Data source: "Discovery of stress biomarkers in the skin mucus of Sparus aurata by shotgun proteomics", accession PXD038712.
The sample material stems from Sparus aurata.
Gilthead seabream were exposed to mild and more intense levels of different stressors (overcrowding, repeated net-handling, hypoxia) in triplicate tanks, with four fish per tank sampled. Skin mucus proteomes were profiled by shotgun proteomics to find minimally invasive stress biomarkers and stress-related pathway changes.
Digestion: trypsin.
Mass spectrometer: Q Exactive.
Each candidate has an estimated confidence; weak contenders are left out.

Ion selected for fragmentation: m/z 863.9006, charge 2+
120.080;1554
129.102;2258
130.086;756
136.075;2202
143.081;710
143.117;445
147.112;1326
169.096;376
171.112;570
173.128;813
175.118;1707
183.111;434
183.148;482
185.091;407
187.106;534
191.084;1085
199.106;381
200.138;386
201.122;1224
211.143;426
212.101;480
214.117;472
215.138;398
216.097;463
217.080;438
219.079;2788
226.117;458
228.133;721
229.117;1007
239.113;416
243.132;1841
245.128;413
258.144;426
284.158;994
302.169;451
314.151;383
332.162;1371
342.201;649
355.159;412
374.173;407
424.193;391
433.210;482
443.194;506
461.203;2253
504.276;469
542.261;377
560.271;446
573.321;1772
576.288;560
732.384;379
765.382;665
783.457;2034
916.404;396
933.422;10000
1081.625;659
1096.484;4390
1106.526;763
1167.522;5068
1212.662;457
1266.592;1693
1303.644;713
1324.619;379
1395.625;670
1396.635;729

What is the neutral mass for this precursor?
Mass (neutral) 1725.787 Da, computed as (m/z − 1.00728) × 2.

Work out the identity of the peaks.
175.118 is y1 +R, 576.288 is y5, 933.422 is y8 +PME, 1096.484 is y9 +Y, 1167.522 is y10 +A, 1266.592 is y11 +V, 1395.625 is y12 +E, 219.079 is b2 +SM, 332.162 is b3 +L, 461.203 is b4 +E, 560.271 is b5 +V, 916.404 is y8-NH3, 314.151 is b3-H2O, 443.194 is b4-H2O, 542.261 is b5-H2O, 191.084 is a2, 433.210 is a4, 143.117 is int VA-CO, 171.112 is int VA, 201.122 is int EV-CO, 215.138 is int LE-CO, 229.117 is int EV, 243.132 is int LE, 245.128 is int ML, 342.201 is int LEV, 374.173 is int MLE, 136.075 is immonium Y, 1396.635 is y12 isotope

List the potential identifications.
SMLEVAYPMENGMVR
Conf.: 0.99
Not ruled out: none

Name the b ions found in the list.
b2, b3, b4 and b5.

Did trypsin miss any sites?
It has none.